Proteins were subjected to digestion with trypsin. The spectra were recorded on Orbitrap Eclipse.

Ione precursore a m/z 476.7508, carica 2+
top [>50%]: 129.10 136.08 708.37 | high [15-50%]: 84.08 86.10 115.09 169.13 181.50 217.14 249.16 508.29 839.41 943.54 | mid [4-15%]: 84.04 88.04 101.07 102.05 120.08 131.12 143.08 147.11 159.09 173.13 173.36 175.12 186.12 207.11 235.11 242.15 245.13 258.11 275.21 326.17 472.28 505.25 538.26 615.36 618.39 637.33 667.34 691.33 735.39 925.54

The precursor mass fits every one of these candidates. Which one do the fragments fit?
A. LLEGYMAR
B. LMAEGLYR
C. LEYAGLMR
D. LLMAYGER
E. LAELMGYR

Choose B, LMAEGLYR. Matches (b and y ions) = 2 for A, 6 for B, 2 for C, 2 for D and 2 for E.

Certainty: almost certain
Peaks accounted for: 84.04 (immonium E-H2O), 86.10 (immonium L/I), 102.05 (immonium E), 136.08 (immonium Y), 175.12 (y1), 217.14 (a2), 245.13 (b2), 258.11 (internal AEG), 508.29 (y4), 637.33 (y5), 691.33 (y6-NH3), 708.37 (y6), 839.41 (y7)